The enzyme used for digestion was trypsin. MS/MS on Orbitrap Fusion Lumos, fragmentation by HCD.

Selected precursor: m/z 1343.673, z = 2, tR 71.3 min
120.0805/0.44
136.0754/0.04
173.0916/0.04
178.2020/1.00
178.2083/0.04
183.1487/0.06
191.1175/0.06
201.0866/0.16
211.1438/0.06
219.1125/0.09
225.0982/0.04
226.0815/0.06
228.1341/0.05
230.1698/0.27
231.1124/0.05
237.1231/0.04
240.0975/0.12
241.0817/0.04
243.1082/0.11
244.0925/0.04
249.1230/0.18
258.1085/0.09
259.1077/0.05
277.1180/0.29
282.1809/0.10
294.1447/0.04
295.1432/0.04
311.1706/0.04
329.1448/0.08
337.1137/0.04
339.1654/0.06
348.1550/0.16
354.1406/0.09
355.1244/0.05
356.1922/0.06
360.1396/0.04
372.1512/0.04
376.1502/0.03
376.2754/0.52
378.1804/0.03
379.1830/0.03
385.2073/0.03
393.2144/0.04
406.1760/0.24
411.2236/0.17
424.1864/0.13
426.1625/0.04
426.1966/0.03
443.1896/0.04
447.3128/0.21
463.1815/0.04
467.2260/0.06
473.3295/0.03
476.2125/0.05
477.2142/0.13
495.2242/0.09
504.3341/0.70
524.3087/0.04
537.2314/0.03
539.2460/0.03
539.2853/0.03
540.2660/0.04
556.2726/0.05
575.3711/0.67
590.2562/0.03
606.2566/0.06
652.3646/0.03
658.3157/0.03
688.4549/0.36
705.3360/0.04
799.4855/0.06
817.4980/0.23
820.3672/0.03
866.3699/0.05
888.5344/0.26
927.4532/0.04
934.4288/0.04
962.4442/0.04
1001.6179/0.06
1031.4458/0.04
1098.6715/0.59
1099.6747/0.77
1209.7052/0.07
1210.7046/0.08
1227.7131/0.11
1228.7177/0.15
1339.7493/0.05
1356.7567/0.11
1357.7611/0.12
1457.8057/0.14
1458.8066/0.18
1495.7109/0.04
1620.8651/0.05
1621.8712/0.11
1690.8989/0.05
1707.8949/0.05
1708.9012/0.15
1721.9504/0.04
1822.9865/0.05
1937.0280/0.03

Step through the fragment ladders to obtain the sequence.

Charge 2+ and m/z 1343.673 put the neutral mass of the precursor at 2685.331 Da.

y ions in order from the C-terminus, measured from water plus a proton (19.018):
y1 376.2754: +357.2576 = K(+229.16)
y2 447.3128: +71.0374 = A
y3 504.3341: +57.0213 = G
y4 575.3711: +71.0370 = A
y5 688.4549: +113.0838 = L/I
y6 817.4980: +129.0431 = E
y7 888.5344: +71.0364 = A
y8 1001.6179: +113.0835 = L/I
y9 1098.6715: +97.0536 = P
y10 1227.7131: +129.0416 = E
y11 1356.7567: +129.0436 = E
y12 1457.8057: +101.0490 = T
y13 1620.8651: +163.0594 = Y
y14 1707.8949: +87.0298 = S
Mass difference, last y ion to MH+: 978.44 = a stretch that the mass alone does not identify

We read the b series from the N-terminus, starting from a proton (1.007):
b2 277.1180: +276.1107 = tentatively E + F, order unknown
b3 424.1864: +147.0684 = F
b4 495.2242: +71.0378 = A
b(n) 866.3699: +371.1457 = a stretch that the mass alone does not identify

Given the precursor mass, the b ion at 866.3699 and the y ion at 1707.8949 break bonds that are 113.08 apart: L/I

Result: [276.1107]FA[371.1457]LSYTEEPLAELAGAK[+229.1629], incomplete where a mass is shown. L = Leu or Ile.

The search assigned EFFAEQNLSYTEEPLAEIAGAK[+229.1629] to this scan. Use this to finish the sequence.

276.1107 = EF (calculated 276.111)
371.1457 = EQN (calculated 371.144)
The whole peptide comes to 2685.338 Da, against 2685.331 measured.

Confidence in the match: 99%
Fragment assignments: y9 iso1 = 1099.67, y3 = 504.33, y4 = 575.37, y9 = 1098.67, y1 = 376.28, immonium F = 120.08, y5 = 688.45, b2 = 277.12, whole tag = 230.17, y7 = 888.53, b3-H2O = 406.18, y6 = 817.50, y2 = 447.31, a2 = 249.12, y12 iso1 = 1458.81, int. EPLA = 411.22, int. FAE = 348.16, int. AE = 201.09, y10 iso1 = 1228.72, y12 = 1457.81, b4-H2O = 477.21, b3 = 424.19, int. EQ-H2O = 240.10, y11 iso1 = 1357.76, y10 = 1227.71, int. QN = 243.11, y11 = 1356.76, int. PLA = 282.18, int. FA = 219.11, int. EQN-H2O = 354.14, b4 = 495.22, int. EQ = 258.11, y10-H2O iso1 = 1210.70, int. AEQ = 329.14, y10-H2O = 1209.71, int. FA-CO = 191.12, int. QNL = 356.19, int. PL = 211.14, int. PL-CO = 183.15, y8 = 1001.62, y6-H2O = 799.49, b5-H2O = 606.26, a4 = 467.23, int. FAEQ = 476.21, b2-H2O = 259.11, y14 = 1707.89, y13 = 1620.87, int. NL = 228.13, b7 = 866.37, int. EQN = 372.15, int. AE-CO = 173.09, int. PLAEI = 524.31, int. TEE = 360.14, int. FF = 295.14, int. AEQN = 443.19, immonium Y = 136.08, int. AEIA = 385.21